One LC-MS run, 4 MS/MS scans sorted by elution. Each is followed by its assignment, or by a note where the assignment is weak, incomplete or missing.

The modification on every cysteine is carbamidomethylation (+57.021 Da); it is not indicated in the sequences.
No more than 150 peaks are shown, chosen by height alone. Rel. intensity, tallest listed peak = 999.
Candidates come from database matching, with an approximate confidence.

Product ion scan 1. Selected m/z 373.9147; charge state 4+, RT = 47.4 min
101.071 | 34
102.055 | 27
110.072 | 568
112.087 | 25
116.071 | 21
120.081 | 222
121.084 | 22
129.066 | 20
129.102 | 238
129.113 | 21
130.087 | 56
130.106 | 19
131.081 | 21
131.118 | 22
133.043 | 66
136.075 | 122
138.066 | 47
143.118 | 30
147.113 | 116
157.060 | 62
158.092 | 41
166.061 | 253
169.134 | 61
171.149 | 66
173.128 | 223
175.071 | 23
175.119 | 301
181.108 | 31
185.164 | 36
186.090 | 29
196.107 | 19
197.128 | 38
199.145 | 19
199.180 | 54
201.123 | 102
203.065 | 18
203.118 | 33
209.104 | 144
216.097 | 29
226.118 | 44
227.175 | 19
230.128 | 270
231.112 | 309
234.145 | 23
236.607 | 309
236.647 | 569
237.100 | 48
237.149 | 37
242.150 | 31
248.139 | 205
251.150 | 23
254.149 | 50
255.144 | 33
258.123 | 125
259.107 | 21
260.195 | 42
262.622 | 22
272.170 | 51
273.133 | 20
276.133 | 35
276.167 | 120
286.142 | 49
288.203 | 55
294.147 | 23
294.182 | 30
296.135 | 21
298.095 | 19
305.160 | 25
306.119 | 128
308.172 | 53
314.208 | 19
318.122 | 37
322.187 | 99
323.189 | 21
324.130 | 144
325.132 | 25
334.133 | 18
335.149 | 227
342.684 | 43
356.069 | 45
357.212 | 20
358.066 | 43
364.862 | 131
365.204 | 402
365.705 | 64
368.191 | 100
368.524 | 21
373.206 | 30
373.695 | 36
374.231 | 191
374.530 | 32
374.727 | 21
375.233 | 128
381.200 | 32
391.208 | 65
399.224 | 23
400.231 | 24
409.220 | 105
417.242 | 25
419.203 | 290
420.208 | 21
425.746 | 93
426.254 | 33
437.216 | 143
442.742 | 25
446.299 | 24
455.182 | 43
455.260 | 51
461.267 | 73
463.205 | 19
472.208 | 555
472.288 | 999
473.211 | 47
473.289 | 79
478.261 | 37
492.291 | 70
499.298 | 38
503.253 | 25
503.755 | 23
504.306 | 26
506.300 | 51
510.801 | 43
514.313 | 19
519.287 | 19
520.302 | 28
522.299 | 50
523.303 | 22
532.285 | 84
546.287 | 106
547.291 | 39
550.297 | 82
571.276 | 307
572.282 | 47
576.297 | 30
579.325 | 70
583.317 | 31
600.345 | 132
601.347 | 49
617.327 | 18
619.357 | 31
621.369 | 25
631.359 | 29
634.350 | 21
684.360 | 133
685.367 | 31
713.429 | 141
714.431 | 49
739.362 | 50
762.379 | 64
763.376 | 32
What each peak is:
| m/z | ion |
|---|---|
| 175.119 | y1 |
| 322.187 | y2 |
| 492.291 | y4 |
| 579.325 | y5 |
| 739.362 | y6 |
| 203.065 | b2 |
| 158.092 | y1-NH3 |
| 305.160 | y2-NH3 |
| 175.071 | a2 |
| 110.072 | imm. H |
| 112.087 | imm. R-NH3 |
| 120.081 | imm. F |
| 129.113 | imm. R |
| 133.043 | imm. C(cam) |
| 136.075 | imm. Y |
| 121.084 | imm. F iso1 |
| 323.189 | y2 iso1 |
Candidates, best first:
- SDGGHYHCSGIFR (probable, 90%)
Calculated mass: 1491.6313 Da; Mass error: -1.1 ppm; Cleavages seen: 6 of 12; Measured neutral mass: 1491.630 Da; Residues the ladder does not order: S1-D2, G3-H7, G10-I11

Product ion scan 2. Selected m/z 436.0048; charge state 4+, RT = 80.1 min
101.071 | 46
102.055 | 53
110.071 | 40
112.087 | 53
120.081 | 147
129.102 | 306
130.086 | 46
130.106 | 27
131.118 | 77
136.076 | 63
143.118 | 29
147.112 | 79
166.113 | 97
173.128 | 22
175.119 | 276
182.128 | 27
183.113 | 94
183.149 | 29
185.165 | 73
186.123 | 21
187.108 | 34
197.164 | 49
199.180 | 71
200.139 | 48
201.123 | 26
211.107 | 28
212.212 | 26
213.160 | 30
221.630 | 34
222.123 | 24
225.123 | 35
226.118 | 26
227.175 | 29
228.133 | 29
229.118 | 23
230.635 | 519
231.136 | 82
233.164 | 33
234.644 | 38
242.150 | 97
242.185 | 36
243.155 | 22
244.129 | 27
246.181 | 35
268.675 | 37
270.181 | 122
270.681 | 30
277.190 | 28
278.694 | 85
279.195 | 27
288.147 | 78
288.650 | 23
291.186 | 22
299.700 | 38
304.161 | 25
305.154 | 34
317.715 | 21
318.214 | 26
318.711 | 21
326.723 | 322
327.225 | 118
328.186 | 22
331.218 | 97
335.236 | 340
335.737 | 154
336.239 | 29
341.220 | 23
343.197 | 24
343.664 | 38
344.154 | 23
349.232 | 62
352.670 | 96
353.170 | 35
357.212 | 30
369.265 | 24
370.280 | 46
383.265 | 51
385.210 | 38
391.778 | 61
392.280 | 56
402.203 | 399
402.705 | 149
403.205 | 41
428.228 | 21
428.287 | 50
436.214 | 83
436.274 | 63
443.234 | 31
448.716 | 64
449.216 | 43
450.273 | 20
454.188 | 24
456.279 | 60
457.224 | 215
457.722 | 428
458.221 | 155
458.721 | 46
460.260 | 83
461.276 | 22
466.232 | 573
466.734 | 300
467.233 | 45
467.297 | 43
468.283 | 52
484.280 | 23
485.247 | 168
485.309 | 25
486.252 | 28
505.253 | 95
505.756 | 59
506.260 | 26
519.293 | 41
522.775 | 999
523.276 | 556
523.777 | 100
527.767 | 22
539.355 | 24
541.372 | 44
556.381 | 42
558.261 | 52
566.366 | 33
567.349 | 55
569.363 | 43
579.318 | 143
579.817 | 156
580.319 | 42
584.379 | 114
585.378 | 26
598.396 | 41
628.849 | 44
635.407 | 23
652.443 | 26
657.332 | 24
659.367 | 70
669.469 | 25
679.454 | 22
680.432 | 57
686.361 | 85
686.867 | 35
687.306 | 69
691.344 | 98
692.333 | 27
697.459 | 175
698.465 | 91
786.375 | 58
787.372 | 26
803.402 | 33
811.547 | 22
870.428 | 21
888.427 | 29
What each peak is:
| m/z | ion |
|---|---|
| 147.112 | y1 |
| 485.309 | y4 |
| 584.379 | y5 |
| 697.459 | y6 |
| 349.232 | y6++ |
| 466.232 | b9++ |
| 522.775 | b10++ |
| 579.318 | b11++ |
| 628.849 | b12++ |
| 129.102 | y1-H2O |
| 130.086 | y1-NH3 |
| 242.185 | y2-H2O |
| 467.297 | y4-H2O |
| 468.283 | y4-NH3 |
| 234.644 | y4-NH3++ |
| 567.349 | y5-NH3 |
| 680.432 | y6-NH3 |
| 457.224 | b9-H2O++ |
| 457.722 | b9-NH3++ |
| 226.118 | internal PGA |
| 101.071 | imm. Q |
| 120.081 | imm. F |
| 130.106 | y1-H2O iso1 |
| 458.221 | b9-NH3++ iso1 |
| 458.721 | b9-NH3++ iso2 |
| 466.734 | b9++ iso1 |
| 467.233 | b9++ iso2 |
| 523.276 | b10++ iso1 |
| 523.777 | b10++ iso2 |
| 579.817 | b11++ iso1 |
| 580.319 | b11++ iso2 |
| 585.378 | y5 iso1 |
| 698.465 | y6 iso1 |
Candidates, best first:
- IAMDFPGAKIIVPQLK (favoured, 75%)
- other (outside chance, 25%)
Measured neutral mass: 1739.990 Da

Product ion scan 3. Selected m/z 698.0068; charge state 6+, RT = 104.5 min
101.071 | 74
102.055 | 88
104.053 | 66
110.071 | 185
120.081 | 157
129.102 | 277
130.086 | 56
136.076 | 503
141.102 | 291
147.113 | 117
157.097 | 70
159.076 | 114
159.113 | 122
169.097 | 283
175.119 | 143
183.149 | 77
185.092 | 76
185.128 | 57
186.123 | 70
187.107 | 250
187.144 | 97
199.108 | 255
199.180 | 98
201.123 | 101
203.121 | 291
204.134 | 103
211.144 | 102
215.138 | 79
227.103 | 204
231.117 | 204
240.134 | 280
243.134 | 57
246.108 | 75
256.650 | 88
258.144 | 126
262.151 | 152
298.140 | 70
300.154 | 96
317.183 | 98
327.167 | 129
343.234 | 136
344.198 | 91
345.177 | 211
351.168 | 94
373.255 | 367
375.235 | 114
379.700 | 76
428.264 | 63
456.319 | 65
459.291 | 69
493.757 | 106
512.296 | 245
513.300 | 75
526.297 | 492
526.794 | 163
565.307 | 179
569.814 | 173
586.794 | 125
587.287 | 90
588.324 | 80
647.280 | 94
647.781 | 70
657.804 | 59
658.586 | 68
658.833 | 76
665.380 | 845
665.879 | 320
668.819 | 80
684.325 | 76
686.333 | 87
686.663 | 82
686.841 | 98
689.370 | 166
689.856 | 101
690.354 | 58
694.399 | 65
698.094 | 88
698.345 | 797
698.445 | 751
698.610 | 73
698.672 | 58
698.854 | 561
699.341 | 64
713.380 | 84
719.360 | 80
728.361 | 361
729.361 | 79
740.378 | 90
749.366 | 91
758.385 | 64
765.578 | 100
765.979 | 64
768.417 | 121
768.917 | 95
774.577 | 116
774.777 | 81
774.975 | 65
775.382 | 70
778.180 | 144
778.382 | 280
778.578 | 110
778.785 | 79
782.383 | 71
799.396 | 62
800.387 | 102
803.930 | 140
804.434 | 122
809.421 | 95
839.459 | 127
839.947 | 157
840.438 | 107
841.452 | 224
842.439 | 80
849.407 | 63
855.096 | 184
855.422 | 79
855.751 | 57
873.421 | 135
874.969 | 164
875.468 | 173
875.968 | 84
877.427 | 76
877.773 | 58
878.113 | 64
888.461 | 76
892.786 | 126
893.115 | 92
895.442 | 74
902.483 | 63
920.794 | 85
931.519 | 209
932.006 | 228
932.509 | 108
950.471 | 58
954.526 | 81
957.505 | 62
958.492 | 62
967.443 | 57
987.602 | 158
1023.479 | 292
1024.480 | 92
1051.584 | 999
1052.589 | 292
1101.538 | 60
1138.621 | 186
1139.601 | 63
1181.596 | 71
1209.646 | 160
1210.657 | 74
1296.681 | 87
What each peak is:
| m/z | ion |
|---|---|
| 175.119 | y1 |
| 262.151 | y2 |
| 375.235 | y3 |
| 512.296 | y4 |
| 256.650 | y4++ |
| 379.700 | y6++ |
| 873.421 | y7 |
| 493.757 | y8++ |
| 1101.538 | y9 |
| 586.794 | y10++ |
| 775.382 | y13++ |
| 169.097 | b2 |
| 298.140 | b3 |
| 694.399 | y6-CH4SO |
| 740.378 | y6-H2O |
| 809.421 | y7-CH4SO |
| 647.280 | b12-H2O++ |
| 141.102 | a2 |
| 102.055 | imm. E |
| 104.053 | imm. M |
| 110.071 | imm. H |
| 136.076 | imm. Y |
| 513.300 | y4 iso1 |
| 647.781 | b12-H2O++ iso1 |
Candidates, best first:
- APEPNNHTEYASIETGKVPRPEDTLTYADLDM(+15.99)VHLSR (probable, 90%)
Calculated mass: 4181.9964 Da; Mass error: +0.2 ppm; Cleavages seen: 12 of 36; Measured neutral mass: 4181.997 Da; Residues the ladder does not order: A1-P2, P4-T24, L25-Y27, M32-V33

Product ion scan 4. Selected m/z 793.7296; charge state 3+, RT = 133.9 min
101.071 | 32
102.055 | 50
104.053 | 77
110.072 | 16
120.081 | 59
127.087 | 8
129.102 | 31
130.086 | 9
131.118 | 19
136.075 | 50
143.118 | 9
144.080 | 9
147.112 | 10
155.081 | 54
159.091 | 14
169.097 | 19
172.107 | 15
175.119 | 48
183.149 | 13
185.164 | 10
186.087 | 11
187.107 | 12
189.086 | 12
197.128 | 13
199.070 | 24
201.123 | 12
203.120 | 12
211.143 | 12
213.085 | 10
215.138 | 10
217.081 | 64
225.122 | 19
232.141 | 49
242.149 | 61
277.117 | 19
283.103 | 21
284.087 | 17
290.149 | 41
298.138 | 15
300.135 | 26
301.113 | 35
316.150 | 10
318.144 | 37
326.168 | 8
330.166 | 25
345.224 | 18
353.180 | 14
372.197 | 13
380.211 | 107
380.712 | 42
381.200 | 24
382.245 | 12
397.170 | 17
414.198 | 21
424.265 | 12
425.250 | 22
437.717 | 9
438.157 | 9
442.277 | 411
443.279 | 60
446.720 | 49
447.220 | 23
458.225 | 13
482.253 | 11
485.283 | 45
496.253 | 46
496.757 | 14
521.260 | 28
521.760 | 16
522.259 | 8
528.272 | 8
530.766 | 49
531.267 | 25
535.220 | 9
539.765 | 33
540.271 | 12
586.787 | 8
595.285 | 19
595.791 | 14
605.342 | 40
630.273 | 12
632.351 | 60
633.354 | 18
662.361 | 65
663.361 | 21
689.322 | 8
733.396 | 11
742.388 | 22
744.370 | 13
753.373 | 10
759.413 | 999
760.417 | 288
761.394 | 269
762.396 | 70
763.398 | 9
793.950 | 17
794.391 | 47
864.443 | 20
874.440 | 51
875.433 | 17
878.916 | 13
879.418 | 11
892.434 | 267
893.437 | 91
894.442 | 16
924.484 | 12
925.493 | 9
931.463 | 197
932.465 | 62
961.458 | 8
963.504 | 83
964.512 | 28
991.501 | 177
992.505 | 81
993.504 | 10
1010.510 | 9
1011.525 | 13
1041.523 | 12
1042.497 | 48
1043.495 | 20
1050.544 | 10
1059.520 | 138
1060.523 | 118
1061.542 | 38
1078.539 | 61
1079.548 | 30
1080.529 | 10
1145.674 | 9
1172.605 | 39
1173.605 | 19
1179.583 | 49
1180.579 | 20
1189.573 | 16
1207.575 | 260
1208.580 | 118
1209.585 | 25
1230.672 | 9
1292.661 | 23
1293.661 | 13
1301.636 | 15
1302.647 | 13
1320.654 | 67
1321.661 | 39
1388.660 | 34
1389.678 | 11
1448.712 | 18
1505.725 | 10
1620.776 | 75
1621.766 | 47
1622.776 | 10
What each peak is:
| m/z | ion |
|---|---|
| 175.119 | y1 |
| 232.141 | y2 |
| 345.224 | y3 |
| 442.277 | y4 |
| 605.342 | y5 |
| 662.361 | y6 |
| 759.413 | y7 |
| 380.211 | y7++ |
| 874.440 | y8 |
| 931.463 | y9 |
| 1059.520 | y10 |
| 1172.605 | y11 |
| 1301.636 | y12 |
| 744.370 | y14++ |
| 372.197 | b3 |
| 485.283 | b4 |
| 632.351 | b5 |
| 761.394 | b6 |
| 381.200 | b6++ |
| 892.434 | b7 |
| 446.720 | b7++ |
| 991.501 | b8 |
| 496.253 | b8++ |
| 1078.539 | b9 |
| 539.765 | b9++ |
| 1207.575 | b10 |
| 1320.654 | b11 |
| 1448.712 | b12 |
| 753.373 | b13++ |
| 1620.776 | b14 |
| 424.265 | y4-H2O |
| 425.250 | y4-NH3 |
| 742.388 | y7-NH3 |
| 1042.497 | y10-NH3 |
| 521.260 | y10-H2O++ |
| 530.766 | b9-H2O++ |
| 1189.573 | b10-H2O |
| 595.285 | b10-H2O++ |
| 878.916 | b16-H2O++ |
| 733.396 | a6 |
| 864.443 | a7 |
| 963.504 | a8 |
| 1050.544 | a9 |
| 1179.583 | a10 |
| 1292.661 | a11 |
| 127.087 | internal PG-CO |
| 155.081 | internal PG |
| 169.097 | internal VS-H2O |
| 183.149 | internal PL-CO |
| 186.087 | internal QG |
| 187.107 | internal VS |
| 189.086 | internal SE-CO |
| 199.070 | internal SE-H2O |
| 201.123 | internal SL |
| 211.143 | internal PL |
| 213.085 | internal DP |
| 217.081 | internal SE |
| 242.149 | internal LQ |
| 277.117 | internal FE |
| 298.138 | internal VSE-H2O |
| 301.113 | internal QGD |
| 316.150 | internal VSE |
| 318.144 | internal PGY |
| 330.166 | internal SEL |
| 414.198 | internal LQGD |
| 458.225 | internal SELQ |
| 101.071 | imm. Q |
| 102.055 | imm. E |
| 104.053 | imm. M |
| 120.081 | imm. F |
| 136.075 | imm. Y |
| 380.712 | y7++ iso1 |
| 443.279 | y4 iso1 |
| 447.220 | b7++ iso1 |
| 496.757 | b8++ iso1 |
| 521.760 | y10-H2O++ iso1 |
| 522.259 | y10-H2O++ iso2 |
| 531.267 | b9-H2O++ iso1 |
| 540.271 | b9++ iso1 |
| 595.791 | b10-H2O++ iso1 |
| 633.354 | b5 iso1 |
| 663.361 | y6 iso1 |
| 760.417 | y7 iso1 |
| 762.396 | b6 iso1 |
| 763.398 | b6 iso2 |
| 879.418 | b16-H2O++ iso1 |
| 893.437 | b7 iso1 |
| 894.442 | b7 iso2 |
| 932.465 | y9 iso1 |
| 964.512 | a8 iso1 |
| 992.505 | b8 iso1 |
| 993.504 | b8 iso2 |
| 1043.495 | y10-NH3 iso1 |
| 1060.523 | y10 iso1 |
| 1079.548 | b9 iso1 |
| 1173.605 | y11 iso1 |
| 1180.579 | a10 iso1 |
| 1208.580 | b10 iso1 |
| 1209.585 | b10 iso2 |
| 1293.661 | a11 iso1 |
| 1302.647 | y12 iso1 |
| 1321.661 | b11 iso1 |
| 1621.766 | b14 iso1 |
| 1622.776 | b14 iso2 |
Candidates, best first:
- RQSLFEMVSELQGDPGYPLGR (secure, 99%)
Calculated mass: 2378.1689 Da; Mass error: -0.8 ppm; Cleavages seen: 18 of 20; Measured neutral mass: 2378.167 Da; Residues the ladder does not order: R1-S3

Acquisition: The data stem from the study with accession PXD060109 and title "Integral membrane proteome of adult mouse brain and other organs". The biological source of the sample is Mus musculus. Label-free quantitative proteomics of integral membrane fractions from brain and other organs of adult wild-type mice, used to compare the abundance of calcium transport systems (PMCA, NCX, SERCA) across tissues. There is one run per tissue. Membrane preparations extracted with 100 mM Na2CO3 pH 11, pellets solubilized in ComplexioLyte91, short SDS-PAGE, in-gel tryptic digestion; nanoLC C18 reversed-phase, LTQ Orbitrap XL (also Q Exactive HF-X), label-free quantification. Sample details: genotype: wild type; material: spleen; extract: integral membrane fraction (carbonate-extracted); time: adult. Protein cleavage by trypsin.